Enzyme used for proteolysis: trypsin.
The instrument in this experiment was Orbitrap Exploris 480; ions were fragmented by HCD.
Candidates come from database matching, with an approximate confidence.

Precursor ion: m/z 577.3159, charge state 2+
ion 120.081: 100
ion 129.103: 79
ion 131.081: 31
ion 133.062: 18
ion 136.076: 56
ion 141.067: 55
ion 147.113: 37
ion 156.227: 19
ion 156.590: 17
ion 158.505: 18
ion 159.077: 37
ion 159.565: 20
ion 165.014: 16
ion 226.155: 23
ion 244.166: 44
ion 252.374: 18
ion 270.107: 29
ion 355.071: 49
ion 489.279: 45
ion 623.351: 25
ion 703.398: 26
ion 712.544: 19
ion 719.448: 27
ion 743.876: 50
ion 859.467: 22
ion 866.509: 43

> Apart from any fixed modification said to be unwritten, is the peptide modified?
No, there is none to report.

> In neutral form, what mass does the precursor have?
1152.617 Da = 2 × (m/z − 1.00728).

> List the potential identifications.
GTEFSFKLPK [0.99]

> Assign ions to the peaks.
147.113 (y1), 244.166 (y2), 719.448 (y6), 866.509 (y7), 159.077 (b2), 129.103 (y1-H2O), 226.155 (y2-H2O), 489.279 (y8-H2O 2+), 141.067 (b2-H2O), 270.107 (b3-H2O), 131.081 (a2), 120.081 (imm F)

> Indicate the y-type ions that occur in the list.
y1, y2, y6 and y7.

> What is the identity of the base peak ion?
The signal at m/z 120.081 is annotated imm F: the immonium ion of phenylalanine.